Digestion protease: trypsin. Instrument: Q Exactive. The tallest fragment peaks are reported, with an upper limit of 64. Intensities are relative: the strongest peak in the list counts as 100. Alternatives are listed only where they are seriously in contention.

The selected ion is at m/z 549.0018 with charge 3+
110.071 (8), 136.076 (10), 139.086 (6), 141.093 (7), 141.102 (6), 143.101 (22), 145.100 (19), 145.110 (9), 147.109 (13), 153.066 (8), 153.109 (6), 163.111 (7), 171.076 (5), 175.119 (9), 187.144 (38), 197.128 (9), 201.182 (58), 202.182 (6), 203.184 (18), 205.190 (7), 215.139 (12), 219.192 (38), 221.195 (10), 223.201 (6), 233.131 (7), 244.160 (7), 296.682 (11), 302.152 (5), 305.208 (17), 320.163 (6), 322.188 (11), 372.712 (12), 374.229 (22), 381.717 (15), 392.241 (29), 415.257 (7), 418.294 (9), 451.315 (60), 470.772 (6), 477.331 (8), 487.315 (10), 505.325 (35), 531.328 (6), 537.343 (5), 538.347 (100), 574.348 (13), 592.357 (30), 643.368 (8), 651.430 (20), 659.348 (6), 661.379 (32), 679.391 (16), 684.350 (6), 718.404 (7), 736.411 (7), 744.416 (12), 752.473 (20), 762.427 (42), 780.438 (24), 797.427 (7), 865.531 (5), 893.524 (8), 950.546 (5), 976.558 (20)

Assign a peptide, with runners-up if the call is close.
[iTRAQ8plex]-SLSSTLTLSK[iTRAQ8plex]
Chance of being right: 0.99

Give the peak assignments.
[(187.144, "internal TL-CO"), (197.128, "internal TL-H2O"), (215.139, "internal TL"), (305.208, "whole tag"), (392.241, "b1"), (451.315, "y1"), (477.331, "a2"), (487.315, "b2-H2O"), (505.325, "b2"), (538.347, "y2"), (574.348, "b3-H2O"), (592.357, "b3"), (651.430, "y3"), (661.379, "b4-H2O"), (679.391, "b4"), (752.473, "y4"), (762.427, "b5-H2O"), (780.438, "b5"), (893.524, "b6"), (976.558, "b7-H2O")]